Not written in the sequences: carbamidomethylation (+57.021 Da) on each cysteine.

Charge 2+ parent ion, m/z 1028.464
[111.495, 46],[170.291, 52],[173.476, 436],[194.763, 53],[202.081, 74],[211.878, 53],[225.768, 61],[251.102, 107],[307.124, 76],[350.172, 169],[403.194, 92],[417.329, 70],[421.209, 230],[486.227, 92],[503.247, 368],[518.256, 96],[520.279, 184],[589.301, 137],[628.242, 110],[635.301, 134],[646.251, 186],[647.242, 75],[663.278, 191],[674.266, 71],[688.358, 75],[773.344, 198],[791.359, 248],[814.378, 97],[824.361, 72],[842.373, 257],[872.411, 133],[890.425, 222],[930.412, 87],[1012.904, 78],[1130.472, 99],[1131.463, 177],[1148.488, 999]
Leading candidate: SYVAVDSSVPEGTTCPVSNS
P(correct): 90%
Modifications: only the fixed ones
Calculated mass: 2054.9103 Da
Share of listed intensity explained: 62%
Cleavages seen: 9 of 19
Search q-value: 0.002
From protein: Reticulon-like protein (rtn1, B6JZ25)
Organism: Schizosaccharomyces japonicus
Precursor neutral mass: 2054.913 Da
Peptide ends: one end was not made by the enzyme
Fragment matches: 307.124 (y3) | 503.247 (y5) | 663.278 (y6) | 1148.488 (y11) | 251.102 (b2) | 350.172 (b3) | 421.209 (b4) | 520.279 (b5) | 635.301 (b6) | 202.081 (y2-H2O) | 486.227 (y5-NH3) | 646.251 (y6-NH3) | 1130.472 (y11-H2O) | 1131.463 (y11-NH3) | 403.194 (b4-H2O) | 791.359 (b8-H2O) | 890.425 (b9-H2O)

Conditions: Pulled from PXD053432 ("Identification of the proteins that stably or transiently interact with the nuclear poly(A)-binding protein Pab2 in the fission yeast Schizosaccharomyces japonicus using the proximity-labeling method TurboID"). This sample is of Schizosaccharomyces japonicus origin. Recorded for this sample: material: vegetative cells; genotype: Pab2-TurboID fusion; treatment: bait: Pab2-TurboID proximity labeling; extract: streptavidin enrichment of biotinylated proteins. The peptides come from proteins digested with trypsin. Fragment spectra were generated by HCD and measured on Orbitrap Fusion.